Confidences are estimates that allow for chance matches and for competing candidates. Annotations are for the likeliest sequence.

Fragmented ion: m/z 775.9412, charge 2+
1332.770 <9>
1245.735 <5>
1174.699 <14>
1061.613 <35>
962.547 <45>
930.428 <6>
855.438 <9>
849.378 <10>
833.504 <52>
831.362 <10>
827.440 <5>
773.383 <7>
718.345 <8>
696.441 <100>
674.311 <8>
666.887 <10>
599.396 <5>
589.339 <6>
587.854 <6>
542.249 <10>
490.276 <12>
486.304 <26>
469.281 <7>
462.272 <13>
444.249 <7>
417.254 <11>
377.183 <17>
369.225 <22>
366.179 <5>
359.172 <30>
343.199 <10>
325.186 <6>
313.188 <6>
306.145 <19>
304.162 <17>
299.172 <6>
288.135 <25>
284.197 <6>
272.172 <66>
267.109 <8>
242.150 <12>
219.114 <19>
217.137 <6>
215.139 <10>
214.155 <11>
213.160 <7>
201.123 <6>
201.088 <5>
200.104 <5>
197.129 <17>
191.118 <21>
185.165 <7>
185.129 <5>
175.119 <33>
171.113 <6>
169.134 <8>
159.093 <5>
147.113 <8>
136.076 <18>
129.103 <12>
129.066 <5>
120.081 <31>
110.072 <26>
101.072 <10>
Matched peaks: y6+ at 696.44 | y7+ at 833.50 | y8+ at 962.55 | y9+ at 1061.61 | y1+ at 175.12 | imm. F at 120.08 | b4-H2O+ at 359.17 | imm. H at 110.07 | y4+ at 486.30 | b3-H2O+ at 288.14 | a2+ at 191.12 | b2+ at 219.11 | b3+ at 306.15 | b4+ at 377.18 | int TL-H2O at 197.13 | y10+ at 1174.70 | y7++ at 417.25 | y12++ at 666.89 | int TL at 215.14 | b8+ at 855.44 | y12+ at 1332.77 | int EH at 267.11 | int LV-CO at 185.17 | int LV at 213.16 | y4-NH3+ at 469.28 | b6+ at 589.34 | int ALV at 284.20 | y10++ at 587.85 | int AL at 185.13 | a8+ at 827.44 | y11+ at 1245.74 | int VEH at 366.18
Sequence: AFSALVEHPLPTLR
Reliability: 99%
Formula: C72H115N19O19; Calculated mass: 1549.8617 Da; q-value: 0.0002

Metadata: Proteins were proteolysed with trypsin. Measurements were performed with Q Exactive as the instrument.